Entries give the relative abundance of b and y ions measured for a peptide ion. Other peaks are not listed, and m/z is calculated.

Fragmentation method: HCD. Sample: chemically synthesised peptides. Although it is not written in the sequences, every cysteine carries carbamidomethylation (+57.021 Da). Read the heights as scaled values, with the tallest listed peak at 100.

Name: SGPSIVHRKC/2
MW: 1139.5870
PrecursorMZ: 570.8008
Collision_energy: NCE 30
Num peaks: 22
145.061 1 b2
179.048 5 y1
242.114 7 b3
307.143 9 y2
329.146 9 b4
350.190 2 y5^2
406.732 6 y6^2
442.230 7 b5
450.248 5 y7^2
463.245 22 y3
481.780 48 b9^2
498.774 100 y8^2
527.285 33 y9^2
541.298 5 b6
600.303 54 y4
678.357 8 b7
699.372 81 y5
812.456 19 y6
834.458 6 b8
899.488 18 y7
962.553 2 b9
996.541 5 y8

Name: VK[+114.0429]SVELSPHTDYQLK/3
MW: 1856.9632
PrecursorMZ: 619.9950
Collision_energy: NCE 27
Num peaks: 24
147.113 26 y1
260.197 12 y2
342.214 17 b2
429.246 14 b3
452.730 6 y7^2
501.256 36 y8^2
544.772 9 y9^2
551.319 9 y4
601.314 39 y10^2
654.333 8 b11^2
657.357 16 b5
665.836 15 y11^2
666.346 22 y5
715.370 14 y12^2
758.886 100 y13^2
767.393 16 y6
770.441 8 b6
799.894 22 b13^2
856.436 7 b14^2
857.473 19 b7
879.955 13 y14^2
904.452 8 y7
1001.505 29 y8
1088.537 12 y9

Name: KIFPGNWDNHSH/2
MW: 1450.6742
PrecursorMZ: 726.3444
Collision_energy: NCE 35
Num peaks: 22
156.077 100 y1
242.186 17 b2
243.109 48 y2
380.168 21 y3
389.255 38 b3
398.162 1 y6^2
483.694 4 y8^2
494.211 28 y4
532.221 51 y9^2
605.755 25 y10^2
609.238 20 y5
648.810 1 b11^2
795.317 12 y6
909.360 22 y7
958.478 4 b8
966.381 27 y8
1063.434 84 y9
1072.521 4 b9
1209.580 4 b10
1210.502 17 y10
1296.612 2 b11
1323.587 4 y11

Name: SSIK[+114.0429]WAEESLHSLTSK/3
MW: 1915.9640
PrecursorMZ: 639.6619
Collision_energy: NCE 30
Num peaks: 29
147.113 12 y1
175.071 15 b2
234.145 12 y2
288.155 5 b3
335.193 14 y3
336.687 15 y6^2
393.229 4 y7^2
436.745 12 y8^2
448.277 5 y4
501.267 16 y9^2
530.293 15 b4
535.309 28 y5
565.788 16 y10^2
566.767 2 b9^2
601.307 57 y11^2
672.367 31 y6
694.346 100 y12^2
716.373 8 b5
785.452 10 y7
787.410 11 b6
815.415 88 y13^2
871.957 21 y14^2
872.484 33 y8
915.473 5 y15^2
916.452 4 b7
1001.526 13 y9
1130.569 16 y10
1201.606 20 y11
1387.685 4 y12

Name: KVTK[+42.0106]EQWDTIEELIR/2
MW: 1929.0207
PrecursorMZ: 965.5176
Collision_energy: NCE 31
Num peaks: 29
175.119 27 y1
228.171 11 b2
288.203 13 y2
329.218 15 b3
401.287 26 y3
499.324 15 b4
529.269 10 b8^2
530.330 27 y4
628.366 20 b5
659.372 37 y5
756.425 14 b6
772.456 18 y6
801.412 3 y12^2
851.936 11 y13^2
873.504 56 y7
942.504 14 b7
988.531 78 y8
1057.531 20 b8
1158.579 7 b9
1174.610 100 y9
1271.663 7 b10
1302.669 80 y10
1400.706 3 b11
1431.711 93 y11
1529.748 8 b12
1601.817 33 y12
1702.865 42 y13
1755.916 3 b14
1801.933 10 y14

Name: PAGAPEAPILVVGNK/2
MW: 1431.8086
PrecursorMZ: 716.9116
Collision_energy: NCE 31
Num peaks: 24
147.113 10 y1
169.097 28 b2
226.119 100 b3
261.156 5 y2
297.156 71 b4
318.177 15 y3
394.208 3 b5
417.246 22 y4
516.314 13 y5
523.251 4 b6
568.837 18 y11^2
594.288 10 b7
629.398 14 y6
742.482 2 y7
804.425 5 b9
839.535 37 y8
910.572 20 y9
917.509 6 b10
1016.578 4 b11
1039.615 7 y10
1136.667 92 y11
1207.704 4 y12
1264.726 15 y13
1335.763 5 y14

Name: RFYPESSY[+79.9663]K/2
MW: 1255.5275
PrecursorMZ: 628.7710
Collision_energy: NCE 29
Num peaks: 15
147.113 74 y1
304.177 31 b2
347.171 3 b5^2
390.142 62 y2
467.240 100 b3
477.174 45 y3
564.207 76 y4
564.293 9 b4
693.336 92 b5
780.367 51 b6
790.302 76 y6
867.400 76 b7
953.365 31 y7
1100.434 15 y8
1110.429 61 b8

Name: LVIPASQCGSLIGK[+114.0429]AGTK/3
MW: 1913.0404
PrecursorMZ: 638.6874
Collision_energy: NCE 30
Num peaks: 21
147.113 2 y1
213.160 56 b2
248.160 2 y2
305.182 6 y3
326.244 5 b3
376.219 7 y4
394.735 3 y7^2
603.319 2 y11^2
618.357 3 y5
675.378 33 y6
710.864 6 y13^2
746.383 5 y14^2
788.462 15 y7
794.909 100 y15^2
851.451 22 y16^2
901.547 4 y8
988.579 3 y9
1045.600 8 y10
1205.631 6 y11
1333.689 2 y12
1420.721 2 y13

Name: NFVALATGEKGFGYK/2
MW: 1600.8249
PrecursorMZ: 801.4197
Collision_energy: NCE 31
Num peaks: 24
147.113 17 y1
262.119 99 b2
310.176 5 y2
361.187 100 b3
367.198 8 y3
432.224 53 b4
514.266 5 y4
529.269 8 y10^2
545.308 13 b5
571.287 23 y5
585.811 15 y11^2
616.345 7 b6
621.330 23 y12^2
670.864 27 y13^2
699.382 15 y6
744.398 6 y14^2
828.425 8 y7
885.446 38 y8
986.494 57 y9
1031.552 3 b10
1057.531 76 y10
1170.615 54 y11
1241.652 79 y12
1340.721 20 y13

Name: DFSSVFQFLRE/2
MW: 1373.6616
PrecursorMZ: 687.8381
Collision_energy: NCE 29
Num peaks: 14
263.103 37 b2
304.162 18 y2
350.135 10 b3
417.246 10 y3
420.224 2 y6^2
437.167 3 b4
536.235 4 b5
564.314 26 y4
683.304 2 b6
692.373 31 y5
839.441 100 y6
938.509 24 y7
1025.542 29 y8
1112.573 44 y9

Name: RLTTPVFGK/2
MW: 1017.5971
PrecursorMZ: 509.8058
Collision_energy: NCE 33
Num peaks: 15
147.113 43 y1
204.134 72 y2
270.192 2 b2
285.174 9 b5^2
334.708 2 b6^2
351.203 55 y3
371.240 1 b3
450.271 3 y4
472.288 42 b4
547.324 8 y5
569.341 2 b5
668.409 100 b6
815.477 39 b7
862.503 2 y8
872.499 24 b8